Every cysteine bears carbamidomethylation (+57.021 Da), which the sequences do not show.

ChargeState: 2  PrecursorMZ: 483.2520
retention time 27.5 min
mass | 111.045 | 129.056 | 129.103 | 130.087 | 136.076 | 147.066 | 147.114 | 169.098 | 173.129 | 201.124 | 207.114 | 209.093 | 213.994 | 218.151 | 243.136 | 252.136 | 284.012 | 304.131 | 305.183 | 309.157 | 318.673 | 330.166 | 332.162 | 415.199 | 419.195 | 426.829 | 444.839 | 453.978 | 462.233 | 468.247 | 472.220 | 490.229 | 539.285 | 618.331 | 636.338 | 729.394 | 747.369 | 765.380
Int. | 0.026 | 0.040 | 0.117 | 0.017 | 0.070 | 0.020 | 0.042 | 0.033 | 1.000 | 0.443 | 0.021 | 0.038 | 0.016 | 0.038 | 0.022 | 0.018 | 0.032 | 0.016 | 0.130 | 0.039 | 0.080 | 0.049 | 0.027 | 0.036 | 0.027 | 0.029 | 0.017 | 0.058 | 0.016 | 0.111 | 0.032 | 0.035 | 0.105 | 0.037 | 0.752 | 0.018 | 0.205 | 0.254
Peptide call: SLEPAYSAK
ID confidence: firm
Matched intensity: 88%
Bonds covered: 7 of 8
From protein: BRO1 domain-containing protein BROX (BROX, Q5VW32)
Taxon: Homo sapiens
Order not shown by the fragments: S1-L2
Explained peaks: y1 = 147.114, y2 = 218.151, y3 = 305.183, y4 = 468.247, y5 = 539.285, y6 = 636.338, y6 2+ = 318.673, y7 = 765.380, b2 = 201.124, b3 = 330.166, y1-H2O = 129.103, y1-NH3 = 130.087, y6-H2O = 618.331, y7-H2O = 747.369, a2 = 173.129, int PA = 169.098, int LE = 243.136, int PAY = 332.162, int PAYS = 419.195, int PAYSA = 490.229, imm. Y = 136.076

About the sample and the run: The sample was taken from Homo sapiens. Note that fragmentation was by HCD.